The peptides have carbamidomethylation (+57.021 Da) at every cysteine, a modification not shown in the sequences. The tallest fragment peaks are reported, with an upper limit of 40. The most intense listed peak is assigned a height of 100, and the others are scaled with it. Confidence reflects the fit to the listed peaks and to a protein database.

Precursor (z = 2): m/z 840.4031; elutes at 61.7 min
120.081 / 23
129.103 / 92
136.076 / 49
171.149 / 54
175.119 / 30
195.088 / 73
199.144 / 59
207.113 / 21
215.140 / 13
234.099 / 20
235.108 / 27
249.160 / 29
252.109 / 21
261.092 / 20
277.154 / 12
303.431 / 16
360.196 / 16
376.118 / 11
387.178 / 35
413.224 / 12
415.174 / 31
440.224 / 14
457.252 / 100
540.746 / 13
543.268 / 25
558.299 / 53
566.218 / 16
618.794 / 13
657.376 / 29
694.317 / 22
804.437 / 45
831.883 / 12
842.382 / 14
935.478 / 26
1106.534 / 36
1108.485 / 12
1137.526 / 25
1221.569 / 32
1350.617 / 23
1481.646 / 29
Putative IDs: {"VVMEDGNMFVTPGAGR": "99%"}
Formula: C71H114N20O23S2
Matched intensity: 51%
Precursor neutral mass: 1678.792 Da
Residues the ladder does not order: G6-N7, G13-G15
Peak identities:
120.081 / 23 <F immonium>
129.103 / 92 <?>
136.076 / 49 <?>
171.149 / 54 <a2>
175.119 / 30 <y1>
195.088 / 73 <?>
199.144 / 59 <b2>
207.113 / 21 <?>
215.140 / 13 <?>
234.099 / 20 <?>
235.108 / 27 <?>
249.160 / 29 <?>
252.109 / 21 <?>
261.092 / 20 <internal ME>
277.154 / 12 <?>
303.431 / 16 <?>
360.196 / 16 <y4>
376.118 / 11 <internal MED>
387.178 / 35 <?>
413.224 / 12 <?>
415.174 / 31 <?>
440.224 / 14 <y5-NH3>
457.252 / 100 <y5>
540.746 / 13 <?>
543.268 / 25 <?>
558.299 / 53 <y6>
566.218 / 16 <?>
618.794 / 13 <?>
657.376 / 29 <y7>
694.317 / 22 <?>
804.437 / 45 <y8>
831.883 / 12 <precursor-NH3^2+>
842.382 / 14 <?>
935.478 / 26 <y9>
1106.534 / 36 <y11>
1108.485 / 12 <?>
1137.526 / 25 <?>
1221.569 / 32 <y12>
1350.617 / 23 <y13>
1481.646 / 29 <y14>

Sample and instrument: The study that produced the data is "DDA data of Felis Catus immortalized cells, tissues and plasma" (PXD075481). The sample material stems from Felis catus. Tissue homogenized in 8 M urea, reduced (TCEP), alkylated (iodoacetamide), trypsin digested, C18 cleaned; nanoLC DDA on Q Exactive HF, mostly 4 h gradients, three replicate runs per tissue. Experimental condition: material: brain tissue; health: healthy. Digested with trypsin. Measured on Q Exactive HF (HCD).